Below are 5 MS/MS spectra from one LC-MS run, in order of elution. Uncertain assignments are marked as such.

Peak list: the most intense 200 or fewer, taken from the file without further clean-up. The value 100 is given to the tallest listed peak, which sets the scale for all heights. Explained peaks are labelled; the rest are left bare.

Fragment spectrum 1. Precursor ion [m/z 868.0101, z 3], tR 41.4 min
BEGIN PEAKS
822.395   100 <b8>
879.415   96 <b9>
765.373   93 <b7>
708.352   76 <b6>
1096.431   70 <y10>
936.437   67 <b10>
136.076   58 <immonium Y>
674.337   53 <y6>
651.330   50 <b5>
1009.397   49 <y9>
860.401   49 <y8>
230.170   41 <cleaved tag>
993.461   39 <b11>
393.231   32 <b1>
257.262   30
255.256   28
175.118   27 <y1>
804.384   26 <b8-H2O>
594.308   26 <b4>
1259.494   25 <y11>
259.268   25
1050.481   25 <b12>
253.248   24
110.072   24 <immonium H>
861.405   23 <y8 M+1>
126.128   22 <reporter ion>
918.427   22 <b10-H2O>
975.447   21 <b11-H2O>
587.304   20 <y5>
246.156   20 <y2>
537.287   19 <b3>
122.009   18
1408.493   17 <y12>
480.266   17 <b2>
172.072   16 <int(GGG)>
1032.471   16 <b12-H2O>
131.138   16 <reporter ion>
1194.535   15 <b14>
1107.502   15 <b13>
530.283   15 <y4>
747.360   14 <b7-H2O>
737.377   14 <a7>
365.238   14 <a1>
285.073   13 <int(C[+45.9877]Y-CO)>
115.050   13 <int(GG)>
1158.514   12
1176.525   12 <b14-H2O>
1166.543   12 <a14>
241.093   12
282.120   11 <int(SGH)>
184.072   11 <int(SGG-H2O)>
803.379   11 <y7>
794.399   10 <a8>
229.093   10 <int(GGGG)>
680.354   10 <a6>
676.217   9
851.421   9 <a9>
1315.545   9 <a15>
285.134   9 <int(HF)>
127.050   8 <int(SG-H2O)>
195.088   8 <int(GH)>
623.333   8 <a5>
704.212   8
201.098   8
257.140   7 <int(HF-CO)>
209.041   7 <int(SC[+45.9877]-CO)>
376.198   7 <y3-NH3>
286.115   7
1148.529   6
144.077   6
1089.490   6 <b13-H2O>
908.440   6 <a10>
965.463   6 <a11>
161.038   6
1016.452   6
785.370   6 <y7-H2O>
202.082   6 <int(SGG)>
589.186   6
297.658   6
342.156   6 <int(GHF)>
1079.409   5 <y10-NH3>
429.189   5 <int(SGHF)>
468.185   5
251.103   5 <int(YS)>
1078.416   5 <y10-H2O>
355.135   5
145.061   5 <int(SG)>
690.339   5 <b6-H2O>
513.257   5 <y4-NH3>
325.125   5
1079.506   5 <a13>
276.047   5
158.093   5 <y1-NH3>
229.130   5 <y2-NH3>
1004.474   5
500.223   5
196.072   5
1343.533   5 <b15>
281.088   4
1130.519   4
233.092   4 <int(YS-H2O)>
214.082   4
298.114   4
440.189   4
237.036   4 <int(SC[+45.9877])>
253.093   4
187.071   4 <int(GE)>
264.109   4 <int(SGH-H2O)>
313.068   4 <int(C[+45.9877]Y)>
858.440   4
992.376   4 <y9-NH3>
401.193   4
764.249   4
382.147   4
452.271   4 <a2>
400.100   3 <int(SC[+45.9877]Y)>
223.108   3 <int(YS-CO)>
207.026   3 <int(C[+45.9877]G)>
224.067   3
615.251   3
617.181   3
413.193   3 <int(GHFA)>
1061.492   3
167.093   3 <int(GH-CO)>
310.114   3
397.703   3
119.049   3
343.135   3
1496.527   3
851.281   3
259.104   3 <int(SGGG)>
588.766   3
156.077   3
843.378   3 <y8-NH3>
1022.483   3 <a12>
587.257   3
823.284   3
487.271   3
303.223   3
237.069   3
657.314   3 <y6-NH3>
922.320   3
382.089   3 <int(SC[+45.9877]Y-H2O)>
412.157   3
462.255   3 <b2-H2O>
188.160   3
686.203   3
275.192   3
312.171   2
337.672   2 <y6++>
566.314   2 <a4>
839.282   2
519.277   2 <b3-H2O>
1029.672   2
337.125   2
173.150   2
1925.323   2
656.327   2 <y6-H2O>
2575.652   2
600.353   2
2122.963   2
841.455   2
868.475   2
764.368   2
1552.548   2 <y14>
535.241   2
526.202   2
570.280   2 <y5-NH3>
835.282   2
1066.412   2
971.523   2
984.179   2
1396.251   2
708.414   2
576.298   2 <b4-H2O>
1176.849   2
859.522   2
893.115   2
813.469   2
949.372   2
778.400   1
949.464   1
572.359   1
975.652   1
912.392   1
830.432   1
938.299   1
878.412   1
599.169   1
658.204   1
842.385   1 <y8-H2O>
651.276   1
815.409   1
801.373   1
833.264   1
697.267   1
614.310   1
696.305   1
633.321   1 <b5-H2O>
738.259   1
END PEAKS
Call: [+229.1629]-YSGGGGGGGGGGGSC[+45.9877]YSC[+45.9877]GESGHFAR [high, 90%]
From protein: Uncharacterized protein (KIW84_073946, A0A9D4VQJ5)

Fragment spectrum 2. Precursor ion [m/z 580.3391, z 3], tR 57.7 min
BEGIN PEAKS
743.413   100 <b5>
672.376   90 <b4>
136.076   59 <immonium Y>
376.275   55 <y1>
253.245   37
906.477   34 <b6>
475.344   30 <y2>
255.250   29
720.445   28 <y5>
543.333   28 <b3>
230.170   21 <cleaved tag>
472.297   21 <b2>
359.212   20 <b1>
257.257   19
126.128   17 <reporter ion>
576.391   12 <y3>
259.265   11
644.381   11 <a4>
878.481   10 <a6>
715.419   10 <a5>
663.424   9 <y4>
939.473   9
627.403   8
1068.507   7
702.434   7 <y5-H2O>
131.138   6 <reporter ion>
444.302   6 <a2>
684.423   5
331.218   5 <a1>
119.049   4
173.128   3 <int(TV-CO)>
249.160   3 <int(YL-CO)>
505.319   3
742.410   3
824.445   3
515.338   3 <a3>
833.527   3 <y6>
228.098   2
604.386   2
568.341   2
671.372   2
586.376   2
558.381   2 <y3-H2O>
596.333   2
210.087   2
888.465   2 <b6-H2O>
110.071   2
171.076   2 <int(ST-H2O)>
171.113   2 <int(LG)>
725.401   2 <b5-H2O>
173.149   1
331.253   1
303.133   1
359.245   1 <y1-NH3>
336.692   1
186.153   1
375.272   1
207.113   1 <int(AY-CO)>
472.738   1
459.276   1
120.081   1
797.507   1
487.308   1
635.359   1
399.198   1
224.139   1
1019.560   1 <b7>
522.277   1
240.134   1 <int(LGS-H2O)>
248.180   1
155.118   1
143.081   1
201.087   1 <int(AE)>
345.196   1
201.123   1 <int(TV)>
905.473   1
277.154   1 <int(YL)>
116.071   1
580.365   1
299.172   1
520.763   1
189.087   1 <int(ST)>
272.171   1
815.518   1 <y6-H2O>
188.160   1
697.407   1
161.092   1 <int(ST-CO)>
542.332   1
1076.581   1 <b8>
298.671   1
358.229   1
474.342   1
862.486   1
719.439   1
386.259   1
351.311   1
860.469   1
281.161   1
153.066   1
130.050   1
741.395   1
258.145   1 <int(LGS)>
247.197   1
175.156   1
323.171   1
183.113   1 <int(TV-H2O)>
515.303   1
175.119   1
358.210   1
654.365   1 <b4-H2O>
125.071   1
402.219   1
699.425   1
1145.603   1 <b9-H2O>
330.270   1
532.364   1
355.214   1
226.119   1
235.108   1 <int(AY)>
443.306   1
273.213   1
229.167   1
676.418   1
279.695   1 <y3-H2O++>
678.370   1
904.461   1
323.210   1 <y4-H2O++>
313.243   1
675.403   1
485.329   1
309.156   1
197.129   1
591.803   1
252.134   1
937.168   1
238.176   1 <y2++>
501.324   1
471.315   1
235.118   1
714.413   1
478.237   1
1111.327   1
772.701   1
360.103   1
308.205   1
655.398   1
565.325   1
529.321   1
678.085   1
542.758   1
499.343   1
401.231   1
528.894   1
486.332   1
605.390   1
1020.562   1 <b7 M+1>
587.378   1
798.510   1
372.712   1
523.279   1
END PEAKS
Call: [TMT6plex]-EIAEAYLGSTVK[TMT6plex] [very high, 99%]
Calculated monoisotopic mass: 1737.9918 Da | Error: +2.1 ppm | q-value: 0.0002

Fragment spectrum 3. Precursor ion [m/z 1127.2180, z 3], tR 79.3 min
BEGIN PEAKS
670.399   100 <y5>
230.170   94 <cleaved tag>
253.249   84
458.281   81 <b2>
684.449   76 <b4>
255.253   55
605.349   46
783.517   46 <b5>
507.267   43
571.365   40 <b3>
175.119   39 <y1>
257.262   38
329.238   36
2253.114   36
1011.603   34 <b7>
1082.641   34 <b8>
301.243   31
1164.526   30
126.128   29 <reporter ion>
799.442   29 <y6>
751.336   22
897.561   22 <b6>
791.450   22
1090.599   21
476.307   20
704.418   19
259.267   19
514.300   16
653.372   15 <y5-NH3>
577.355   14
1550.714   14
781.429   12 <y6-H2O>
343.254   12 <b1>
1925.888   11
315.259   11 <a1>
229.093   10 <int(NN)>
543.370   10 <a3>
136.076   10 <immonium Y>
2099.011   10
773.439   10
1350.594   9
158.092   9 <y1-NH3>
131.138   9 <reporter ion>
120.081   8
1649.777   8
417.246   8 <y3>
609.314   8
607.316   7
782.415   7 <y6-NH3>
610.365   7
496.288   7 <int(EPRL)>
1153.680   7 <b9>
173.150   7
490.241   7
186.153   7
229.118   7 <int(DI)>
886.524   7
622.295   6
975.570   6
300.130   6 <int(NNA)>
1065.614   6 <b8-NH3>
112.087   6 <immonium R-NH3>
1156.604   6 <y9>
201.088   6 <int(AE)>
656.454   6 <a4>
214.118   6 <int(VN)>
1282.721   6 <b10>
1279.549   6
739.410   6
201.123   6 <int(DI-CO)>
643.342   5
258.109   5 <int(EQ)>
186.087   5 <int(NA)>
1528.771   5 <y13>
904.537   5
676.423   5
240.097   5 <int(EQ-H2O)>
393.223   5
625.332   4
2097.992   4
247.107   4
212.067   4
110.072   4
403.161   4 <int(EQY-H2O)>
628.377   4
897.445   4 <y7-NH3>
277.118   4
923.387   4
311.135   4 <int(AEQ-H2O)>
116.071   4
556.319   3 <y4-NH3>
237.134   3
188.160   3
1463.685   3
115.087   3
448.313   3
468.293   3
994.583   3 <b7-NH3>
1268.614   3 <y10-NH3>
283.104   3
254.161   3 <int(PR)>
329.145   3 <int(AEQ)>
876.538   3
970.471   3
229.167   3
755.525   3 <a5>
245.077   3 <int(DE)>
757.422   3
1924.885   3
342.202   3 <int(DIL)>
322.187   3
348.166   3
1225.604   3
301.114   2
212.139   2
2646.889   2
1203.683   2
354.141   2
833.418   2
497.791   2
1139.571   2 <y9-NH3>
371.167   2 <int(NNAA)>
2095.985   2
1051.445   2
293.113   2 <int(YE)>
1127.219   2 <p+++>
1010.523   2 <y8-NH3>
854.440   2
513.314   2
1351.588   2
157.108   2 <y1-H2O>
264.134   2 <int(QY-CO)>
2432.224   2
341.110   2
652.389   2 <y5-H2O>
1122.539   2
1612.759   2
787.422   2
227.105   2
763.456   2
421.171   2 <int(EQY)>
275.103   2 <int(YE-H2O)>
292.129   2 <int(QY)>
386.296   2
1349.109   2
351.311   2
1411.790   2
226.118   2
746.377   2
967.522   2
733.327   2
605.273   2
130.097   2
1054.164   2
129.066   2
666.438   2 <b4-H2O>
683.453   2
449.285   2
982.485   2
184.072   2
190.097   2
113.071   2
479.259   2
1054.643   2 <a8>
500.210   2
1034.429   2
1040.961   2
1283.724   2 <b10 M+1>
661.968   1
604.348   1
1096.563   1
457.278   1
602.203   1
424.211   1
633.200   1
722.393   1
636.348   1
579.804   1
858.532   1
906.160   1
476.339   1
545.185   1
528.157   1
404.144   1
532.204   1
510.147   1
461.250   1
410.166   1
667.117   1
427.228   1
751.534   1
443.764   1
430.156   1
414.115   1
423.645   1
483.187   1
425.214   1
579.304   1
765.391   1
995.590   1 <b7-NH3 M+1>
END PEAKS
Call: [+229.1629]-IDILVNNAAEQYEC[+45.9877]GSVEEIDEPRLER [high, 90%]
From protein: NADPH-dependent aldehyde reductase 1 (KIW84_030484, A0A9D4XPH4)
Another precursor seems to contribute: [TMT6plex]-VFEVSLADLQGDEDNAFR (2+), giving y2 322.187, y3 393.223, b2 476.307, y4 507.267, b3 605.349, y5 622.295, b4 704.418, y6 751.336, b5 791.450, b6 904.537, y8 923.387, b7 975.570, y9 1051.445, b8 1090.599, y10 1164.526, b9 1203.683, y11 1279.549, y12 1350.594, y13 1463.685, y14 1550.714, y15 1649.777, y17 1925.888

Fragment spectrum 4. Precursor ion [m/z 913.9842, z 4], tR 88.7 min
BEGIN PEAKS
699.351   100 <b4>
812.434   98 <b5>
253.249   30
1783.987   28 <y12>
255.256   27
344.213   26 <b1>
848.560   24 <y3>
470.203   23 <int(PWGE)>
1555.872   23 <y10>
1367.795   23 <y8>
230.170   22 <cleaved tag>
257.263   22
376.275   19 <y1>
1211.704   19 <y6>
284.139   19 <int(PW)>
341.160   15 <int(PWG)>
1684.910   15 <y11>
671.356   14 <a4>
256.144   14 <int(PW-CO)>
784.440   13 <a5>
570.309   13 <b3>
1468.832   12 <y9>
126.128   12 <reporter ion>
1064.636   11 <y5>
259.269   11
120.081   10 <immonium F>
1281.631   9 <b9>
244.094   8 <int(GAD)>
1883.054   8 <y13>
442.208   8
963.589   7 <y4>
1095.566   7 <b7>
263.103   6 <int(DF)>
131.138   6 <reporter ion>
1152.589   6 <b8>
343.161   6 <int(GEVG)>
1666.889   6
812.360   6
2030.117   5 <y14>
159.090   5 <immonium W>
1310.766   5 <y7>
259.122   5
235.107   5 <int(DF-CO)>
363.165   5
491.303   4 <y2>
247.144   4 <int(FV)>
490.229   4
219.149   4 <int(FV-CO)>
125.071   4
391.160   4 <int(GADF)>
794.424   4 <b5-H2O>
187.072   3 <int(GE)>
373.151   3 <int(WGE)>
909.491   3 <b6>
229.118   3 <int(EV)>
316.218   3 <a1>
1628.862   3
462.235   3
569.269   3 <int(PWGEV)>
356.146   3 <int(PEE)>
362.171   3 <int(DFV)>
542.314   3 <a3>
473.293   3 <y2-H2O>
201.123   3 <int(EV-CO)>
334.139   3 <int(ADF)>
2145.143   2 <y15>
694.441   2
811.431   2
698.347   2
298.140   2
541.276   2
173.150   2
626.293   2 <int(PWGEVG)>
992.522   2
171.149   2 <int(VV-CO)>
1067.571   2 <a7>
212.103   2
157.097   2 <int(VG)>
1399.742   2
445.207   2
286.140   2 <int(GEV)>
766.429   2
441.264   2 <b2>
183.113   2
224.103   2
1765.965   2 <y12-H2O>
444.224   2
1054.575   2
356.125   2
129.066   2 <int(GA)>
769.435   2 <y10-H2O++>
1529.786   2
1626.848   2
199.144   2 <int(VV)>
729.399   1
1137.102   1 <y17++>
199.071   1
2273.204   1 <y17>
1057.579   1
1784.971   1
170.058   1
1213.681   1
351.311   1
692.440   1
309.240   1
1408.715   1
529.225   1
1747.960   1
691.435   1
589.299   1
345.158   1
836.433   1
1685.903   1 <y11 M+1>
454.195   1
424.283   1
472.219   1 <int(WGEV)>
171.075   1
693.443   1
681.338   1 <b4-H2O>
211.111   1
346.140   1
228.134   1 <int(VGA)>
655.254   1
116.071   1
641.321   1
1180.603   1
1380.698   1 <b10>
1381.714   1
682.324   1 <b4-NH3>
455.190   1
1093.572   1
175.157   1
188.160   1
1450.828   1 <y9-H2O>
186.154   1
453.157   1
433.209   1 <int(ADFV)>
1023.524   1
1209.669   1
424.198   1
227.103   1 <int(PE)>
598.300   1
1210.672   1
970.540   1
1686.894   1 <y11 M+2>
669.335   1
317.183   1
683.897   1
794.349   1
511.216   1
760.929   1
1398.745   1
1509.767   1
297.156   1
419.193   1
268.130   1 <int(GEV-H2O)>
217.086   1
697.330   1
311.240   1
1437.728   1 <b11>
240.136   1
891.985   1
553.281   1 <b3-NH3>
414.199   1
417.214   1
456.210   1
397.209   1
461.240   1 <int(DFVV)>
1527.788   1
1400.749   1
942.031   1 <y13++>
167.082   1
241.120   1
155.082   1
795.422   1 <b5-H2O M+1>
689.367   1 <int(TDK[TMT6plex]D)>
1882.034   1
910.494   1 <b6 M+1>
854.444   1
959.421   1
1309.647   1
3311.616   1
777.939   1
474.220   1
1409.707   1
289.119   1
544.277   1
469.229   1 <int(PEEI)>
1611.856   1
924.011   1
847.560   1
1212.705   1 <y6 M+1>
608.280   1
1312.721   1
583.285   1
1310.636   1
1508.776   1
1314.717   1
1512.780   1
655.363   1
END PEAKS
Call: [TMT6plex]-NPEEIPWGEVGADFVVESTGVFTDK[TMT6plex]DK[TMT6plex] [very high, 99%]
Calculated monoisotopic mass: 3651.8917 Da | Error: +4.4 ppm | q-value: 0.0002

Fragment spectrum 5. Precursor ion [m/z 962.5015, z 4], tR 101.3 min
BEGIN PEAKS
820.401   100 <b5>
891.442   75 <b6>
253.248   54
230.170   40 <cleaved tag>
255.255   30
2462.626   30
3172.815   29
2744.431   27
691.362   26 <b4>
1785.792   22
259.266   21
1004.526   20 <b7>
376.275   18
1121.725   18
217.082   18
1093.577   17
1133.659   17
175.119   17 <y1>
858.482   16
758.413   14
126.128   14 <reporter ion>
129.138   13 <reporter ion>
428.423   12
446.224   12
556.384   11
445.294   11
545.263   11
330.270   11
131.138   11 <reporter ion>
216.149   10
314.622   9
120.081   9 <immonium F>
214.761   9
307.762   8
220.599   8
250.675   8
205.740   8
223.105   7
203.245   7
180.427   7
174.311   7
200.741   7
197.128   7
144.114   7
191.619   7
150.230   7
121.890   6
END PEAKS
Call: [TMT6plex]-QAFDEAISELDTLNEESYK[TMT6plex]DSTLIM[Oxidation]QLLR [low, 60%]

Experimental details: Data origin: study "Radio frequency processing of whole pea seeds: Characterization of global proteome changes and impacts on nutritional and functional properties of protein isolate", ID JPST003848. Origin (species): Lathyrus oleraceus subsp. oleraceus. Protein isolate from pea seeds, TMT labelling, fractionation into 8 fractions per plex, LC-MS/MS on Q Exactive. Recorded for this sample: material: seed protein isolate. Digestion enzyme: trypsin. Note that the instrument was Q Exactive.